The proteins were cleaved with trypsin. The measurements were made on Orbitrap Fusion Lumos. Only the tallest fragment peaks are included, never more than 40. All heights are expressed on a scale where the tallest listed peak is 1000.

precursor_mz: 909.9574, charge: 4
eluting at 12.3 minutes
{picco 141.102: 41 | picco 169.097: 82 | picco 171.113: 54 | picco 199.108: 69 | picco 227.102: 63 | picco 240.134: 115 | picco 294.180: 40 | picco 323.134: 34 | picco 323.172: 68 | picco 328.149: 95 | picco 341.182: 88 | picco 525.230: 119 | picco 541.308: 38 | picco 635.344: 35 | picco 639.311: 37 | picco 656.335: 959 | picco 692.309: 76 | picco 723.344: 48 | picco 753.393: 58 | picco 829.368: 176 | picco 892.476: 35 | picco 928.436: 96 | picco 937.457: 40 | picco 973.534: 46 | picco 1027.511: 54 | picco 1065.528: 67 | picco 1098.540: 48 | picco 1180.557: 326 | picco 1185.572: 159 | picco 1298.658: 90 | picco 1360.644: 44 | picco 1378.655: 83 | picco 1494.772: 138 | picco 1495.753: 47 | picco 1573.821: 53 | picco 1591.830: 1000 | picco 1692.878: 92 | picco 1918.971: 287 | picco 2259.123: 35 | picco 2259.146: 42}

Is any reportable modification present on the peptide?
No, there is none to report.

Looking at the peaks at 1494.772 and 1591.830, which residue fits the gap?
With a residue mass of 97.053, proline (P) matches the gap of 97.058.

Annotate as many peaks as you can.
692.309 [y6], 829.368 [y7], 928.436 [y8], 1027.511 [y9], 1098.540 [y10], 1185.572 [y11], 1298.658 [y12], 1494.772 [y14], 1591.830 [y15], 1692.878 [y16], 1918.971 [y18], 2259.146 [y22], 541.308 [b5], 656.335 [b6], 753.393 [b7], 1065.528 [b10], 1180.557 [b11], 639.311 [b12 2+], 1378.655 [b13], 1573.821 [y15-H2O], 1360.644 [b13-H2O], 141.102 [internal PA-CO], 169.097 [internal PA], 171.113 [internal AV], 199.108 [internal PT], 227.102 [internal PE], 240.134 [internal PAA], 294.180 [internal PPV], 328.149 [internal TPE], 341.182 [internal TPAA], 525.230 [internal PPSQD]

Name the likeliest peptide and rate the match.
  RSPLSDPPSQDPTPAATPETPPVISAVVHATDEEK | 99%

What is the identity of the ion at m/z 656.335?
The peak at m/z 656.335 belongs to b6, i.e. the first 6 residues (RSPLSD), charge 1+.

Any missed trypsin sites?
Count: 1. Location: after R1.

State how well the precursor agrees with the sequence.
The m/z should be 909.9562 in theory, so the error is +1.4 ppm.